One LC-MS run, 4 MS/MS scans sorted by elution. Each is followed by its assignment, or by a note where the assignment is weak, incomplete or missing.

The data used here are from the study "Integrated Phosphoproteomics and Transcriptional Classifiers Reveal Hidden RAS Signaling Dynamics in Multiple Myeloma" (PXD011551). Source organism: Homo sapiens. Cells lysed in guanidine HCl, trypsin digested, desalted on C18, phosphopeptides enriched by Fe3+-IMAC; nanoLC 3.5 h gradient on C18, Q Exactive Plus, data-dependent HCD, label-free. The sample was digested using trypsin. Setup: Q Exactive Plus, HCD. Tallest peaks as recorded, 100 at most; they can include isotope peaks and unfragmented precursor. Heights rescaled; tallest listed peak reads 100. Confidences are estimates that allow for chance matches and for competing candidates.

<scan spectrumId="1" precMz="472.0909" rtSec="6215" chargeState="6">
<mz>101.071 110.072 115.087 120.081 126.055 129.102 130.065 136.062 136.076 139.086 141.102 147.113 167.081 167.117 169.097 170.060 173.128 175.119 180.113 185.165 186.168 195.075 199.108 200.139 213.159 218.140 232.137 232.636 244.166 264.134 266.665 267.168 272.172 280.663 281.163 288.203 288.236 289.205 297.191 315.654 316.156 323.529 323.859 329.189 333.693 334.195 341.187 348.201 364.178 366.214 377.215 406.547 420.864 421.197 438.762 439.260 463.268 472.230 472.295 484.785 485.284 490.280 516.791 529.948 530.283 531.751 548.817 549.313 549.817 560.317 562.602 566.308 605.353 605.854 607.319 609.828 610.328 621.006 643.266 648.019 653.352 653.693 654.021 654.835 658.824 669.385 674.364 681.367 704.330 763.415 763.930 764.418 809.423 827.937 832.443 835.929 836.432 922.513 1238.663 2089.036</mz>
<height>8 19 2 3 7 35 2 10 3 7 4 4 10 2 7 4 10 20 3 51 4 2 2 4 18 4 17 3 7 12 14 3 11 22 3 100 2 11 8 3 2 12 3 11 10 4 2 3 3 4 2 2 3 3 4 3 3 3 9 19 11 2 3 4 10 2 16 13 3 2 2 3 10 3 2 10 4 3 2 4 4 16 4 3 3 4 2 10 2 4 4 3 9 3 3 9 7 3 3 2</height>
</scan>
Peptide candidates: {"VIPAKS[+79.9663]PPPPTHSTQLGAPSRKPDLR": "high"}
Monoisotopic mass: 2826.4906 Da; Matched intensity: 44%; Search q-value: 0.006; From protein: Myocyte-specific enhancer factor 2D (MEF2D, Q14814); Taxon: Homo sapiens; Order not fixed by the main ion series: V1-I2, P3-P8, P10-H12, S13-T14, G17-A18, P19-D24
Peak identities:
mz,ion
288.203,y2
185.165,a2
175.119,y1
110.072,immonium H
484.785,y8(2+)
213.159,b2
548.817,y10(2+)
323.529,y8(3+)
289.205,y2 13C
485.284,y8(2+) 13C
681.367,internal PSRKPD
605.353,y11(2+)
101.071,immonium Q
297.191,internal PAK
653.352,y18(3+)
763.415,y14(2+)
366.214,y10(3+)
186.168,a2 13C
669.385,y12(2+)
566.308,prec(5+)
605.854,y11(2+) 13C
621.006,y17(3+)

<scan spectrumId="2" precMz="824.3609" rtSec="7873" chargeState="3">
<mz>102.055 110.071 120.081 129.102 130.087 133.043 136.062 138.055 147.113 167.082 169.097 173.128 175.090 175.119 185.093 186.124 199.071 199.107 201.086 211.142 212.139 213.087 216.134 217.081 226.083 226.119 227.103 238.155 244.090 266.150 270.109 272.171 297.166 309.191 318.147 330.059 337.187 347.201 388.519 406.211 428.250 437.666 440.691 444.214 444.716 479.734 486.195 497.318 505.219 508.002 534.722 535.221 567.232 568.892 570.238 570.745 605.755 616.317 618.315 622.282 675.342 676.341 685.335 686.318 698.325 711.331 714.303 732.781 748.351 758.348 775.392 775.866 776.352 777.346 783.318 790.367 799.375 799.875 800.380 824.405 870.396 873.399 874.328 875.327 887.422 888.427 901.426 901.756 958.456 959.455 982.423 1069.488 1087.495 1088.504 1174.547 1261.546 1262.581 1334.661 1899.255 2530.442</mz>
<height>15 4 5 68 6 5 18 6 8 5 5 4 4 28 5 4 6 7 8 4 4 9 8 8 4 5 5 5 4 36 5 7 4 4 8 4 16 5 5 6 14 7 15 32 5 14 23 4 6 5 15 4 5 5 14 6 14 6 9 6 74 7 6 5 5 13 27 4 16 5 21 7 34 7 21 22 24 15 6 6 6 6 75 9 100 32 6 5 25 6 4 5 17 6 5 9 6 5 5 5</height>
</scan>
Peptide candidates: {"RAS[+79.9663]TAFC[+57.0215]PPAASSEAPDGPSSTAR": "moderate", "RAST[+79.9663]AFC[+57.0215]PPAASSEAPDGPSSTAR": "very low"}
From protein: Membrane-associated phosphatidylinositol transfer protein 1 (PITPNM1, O00562); Taxon: Homo sapiens
Peak identities for the leading candidate:
mz,ion
887.422,y9
874.328,b7
675.342,y7
266.150,internal PPA
776.352,b7-H3PO4
444.214,y9(2+)
888.427,y9 13C
175.119,y1
714.303,b6
958.456,y10
799.375,y17(2+)
486.195,b8(2+)
790.367,y8
1087.495,y11
337.187,internal PPAA
799.875,y17(2+) 13C
102.055,immonium E
534.722,b9(2+)
605.755,b11(2+)
570.238,b10(2+)
479.734,y10(2+)
875.327,b7 13C
213.087,internal PD
1261.546,y13
618.315,y6
217.081,internal SE
201.086,internal EA
437.666,b7(2+)
676.341,y7 13C
199.071,internal SE-H2O
800.380,y17(2+) 13C2
622.282,y13-H2O(2+)
570.745,b10(2+) 13C
870.396,y9-NH3
1088.504,y11 13C
873.399,b8-H3PO4
959.455,y10 13C
616.317,b6-H3PO4
185.093,internal PS
120.081,immonium F
1174.547,y12
169.097,internal PA
347.201,y3
167.082,internal PS-H2O
1069.488,y11-H2O
270.109,internal PDG
133.043,immonium C(cam)
567.232,b5
444.716,y9(2+) 13C
297.166,b3-H3PO4
535.221,b9(2+) 13C

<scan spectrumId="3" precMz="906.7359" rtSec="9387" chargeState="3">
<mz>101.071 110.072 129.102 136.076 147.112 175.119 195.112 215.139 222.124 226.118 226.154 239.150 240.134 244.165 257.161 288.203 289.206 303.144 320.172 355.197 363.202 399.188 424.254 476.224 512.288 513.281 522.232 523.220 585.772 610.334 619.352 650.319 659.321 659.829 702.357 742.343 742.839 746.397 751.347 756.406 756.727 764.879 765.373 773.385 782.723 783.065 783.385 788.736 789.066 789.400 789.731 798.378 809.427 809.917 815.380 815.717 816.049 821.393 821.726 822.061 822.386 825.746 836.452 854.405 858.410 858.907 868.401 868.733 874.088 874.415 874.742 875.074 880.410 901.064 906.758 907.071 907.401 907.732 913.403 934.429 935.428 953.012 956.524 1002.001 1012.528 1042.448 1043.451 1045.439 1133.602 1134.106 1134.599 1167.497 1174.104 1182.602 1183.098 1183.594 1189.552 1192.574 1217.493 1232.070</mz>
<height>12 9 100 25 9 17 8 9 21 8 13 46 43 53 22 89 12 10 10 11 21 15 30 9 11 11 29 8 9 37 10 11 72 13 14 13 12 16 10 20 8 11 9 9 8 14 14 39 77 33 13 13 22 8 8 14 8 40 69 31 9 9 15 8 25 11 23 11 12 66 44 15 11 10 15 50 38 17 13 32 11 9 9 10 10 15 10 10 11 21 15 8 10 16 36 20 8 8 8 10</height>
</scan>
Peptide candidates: {"YRSS[+79.9663]PTVYNSPTDKEDYMTDLR": "low", "YRSSPTVY[+79.9663]NSPTDKEDYMTDLR": "very low", "YRS[+79.9663]SPTVYNSPTDKEDYMTDLR": "very low", "YRSSPT[+79.9663]VYNSPTDKEDYMTDLR": "very low"}
From protein: Transmembrane protein 209 (TMEM209, Q96SK2); Taxon: Homo sapiens
Peak identities for the leading candidate:
mz,ion
288.203,y2
136.076,immonium Y
175.119,y1
1042.448,y8
913.403,y7
798.378,y6
742.343,y12(2+)
874.088,prec-H3PO4(3+)
742.839,y12(2+) 13C
289.206,y2 13C
1043.451,y8 13C
901.064,prec-NH3(3+)
303.144,b2-NH3
320.172,b2
476.224,b4-H3PO4
773.385,b7-H3PO4
585.772,y9(2+)
1217.493,b10-H2O
854.405,b15-H3PO4(2+)

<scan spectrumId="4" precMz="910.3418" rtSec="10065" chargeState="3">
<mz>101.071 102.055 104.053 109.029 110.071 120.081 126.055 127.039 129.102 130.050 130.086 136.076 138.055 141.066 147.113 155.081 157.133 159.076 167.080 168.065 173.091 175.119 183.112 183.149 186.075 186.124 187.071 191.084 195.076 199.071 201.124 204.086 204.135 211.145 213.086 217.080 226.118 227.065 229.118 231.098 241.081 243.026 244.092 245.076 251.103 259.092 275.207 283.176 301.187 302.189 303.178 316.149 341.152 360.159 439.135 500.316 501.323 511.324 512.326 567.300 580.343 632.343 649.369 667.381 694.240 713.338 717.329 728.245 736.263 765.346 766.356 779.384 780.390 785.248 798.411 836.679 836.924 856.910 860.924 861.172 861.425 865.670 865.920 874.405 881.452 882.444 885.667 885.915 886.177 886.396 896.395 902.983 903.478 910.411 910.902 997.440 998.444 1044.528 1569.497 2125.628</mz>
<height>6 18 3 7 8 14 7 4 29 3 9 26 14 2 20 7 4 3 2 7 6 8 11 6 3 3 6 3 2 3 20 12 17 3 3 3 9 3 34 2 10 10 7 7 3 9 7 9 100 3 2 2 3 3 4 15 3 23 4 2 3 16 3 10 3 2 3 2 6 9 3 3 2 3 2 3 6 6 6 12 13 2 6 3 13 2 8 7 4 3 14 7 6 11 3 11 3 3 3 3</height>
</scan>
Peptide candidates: {"LDSSEMDHS[+79.9663]ENEDYTMSS[+79.9663]PLPGK": "low", "LDSS[+79.9663]EMDHSENEDYTMSS[+79.9663]PLPGK": "low", "LDS[+79.9663]SEMDHSENEDYTMSS[+79.9663]PLPGK": "very low"}
From protein: Sister chromatid cohesion protein PDS5 homolog B (PDS5B, Q9NTI5); Taxon: Homo sapiens
Peak identities for the leading candidate:
mz,ion
301.187,y3
229.118,b2
129.102,y1-H2O
136.076,immonium Y
511.324,y5
201.124,a2
147.113,y1
102.055,immonium E
204.135,y2
896.395,y8
997.440,y9
667.381,y7-H3PO4
283.176,y3-H2O
765.346,y7
130.086,y1-NH3
110.071,immonium H
245.076,internal ED
244.092,internal EN
155.081,internal PG
183.149,internal PL-CO
736.263,b13-H3PO4(2+)
512.326,y5 13C
580.343,y6-H3PO4
302.189,y3 13C
227.065,internal ED-H2O
199.071,internal SE-H2O
1569.497,b13
785.248,b13(2+)
186.124,y2-H2O
766.356,y7 13C
104.053,immonium M
211.145,internal PL
217.080,internal SE
998.444,y9 13C
798.411,y8-H3PO4
316.149,b3